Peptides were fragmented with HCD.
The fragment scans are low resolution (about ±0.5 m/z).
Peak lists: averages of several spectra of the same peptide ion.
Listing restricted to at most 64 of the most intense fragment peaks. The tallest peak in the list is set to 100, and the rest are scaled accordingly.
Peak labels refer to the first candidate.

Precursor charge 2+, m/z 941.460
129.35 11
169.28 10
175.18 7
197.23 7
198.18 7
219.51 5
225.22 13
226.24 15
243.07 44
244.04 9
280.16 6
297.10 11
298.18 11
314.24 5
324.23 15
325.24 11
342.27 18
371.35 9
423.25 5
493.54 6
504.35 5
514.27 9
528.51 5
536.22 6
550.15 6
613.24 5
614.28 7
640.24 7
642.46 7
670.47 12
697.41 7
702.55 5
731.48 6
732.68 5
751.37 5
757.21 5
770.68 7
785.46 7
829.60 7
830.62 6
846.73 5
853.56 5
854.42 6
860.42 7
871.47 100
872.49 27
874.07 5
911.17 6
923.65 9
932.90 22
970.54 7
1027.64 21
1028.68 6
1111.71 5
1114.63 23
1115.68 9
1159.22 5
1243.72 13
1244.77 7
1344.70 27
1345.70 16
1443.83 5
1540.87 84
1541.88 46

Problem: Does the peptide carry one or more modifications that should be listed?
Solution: Yes, the peptide bears carbamidomethylation on C12.

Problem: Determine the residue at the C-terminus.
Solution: Arginine, written R.

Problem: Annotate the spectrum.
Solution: 871.47 y7, 1540.87 y14, 1541.88 y14 M+1, 243.07 b2, 1344.70 y12, 872.49 y7 M+1, 1114.63 y10, 1027.64 y9, 342.27 b3, 1345.70 y12 M+1, 226.24 b2-NH3, 324.23 b3-H2O, 225.22 b2-H2O, 1243.72 y11, 1115.68 y10 M+1, 371.35 y3, 514.27 y9 2+, 614.28 y5, 970.54 y8, 1244.77 y11 M+1, 175.18 y1, 1028.68 y9 M+1, 854.42 y7-NH3, 751.37 b7-NH3, 1443.83 y13, 853.56 y7-H2O, 314.24 a3

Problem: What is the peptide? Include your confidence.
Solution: QNVPVTESGVPC(+57.02)NEPVR
Posterior probability: 99%
Other candidates: none in contention

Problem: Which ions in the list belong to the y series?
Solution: y1, y3, y5, y7, y8, y9, y10, y11, y12, y13 and y14.

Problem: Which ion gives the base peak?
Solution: Peak at m/z 871.47, assigned y7: the last 7 residues (PCNEPVR), charge 1+.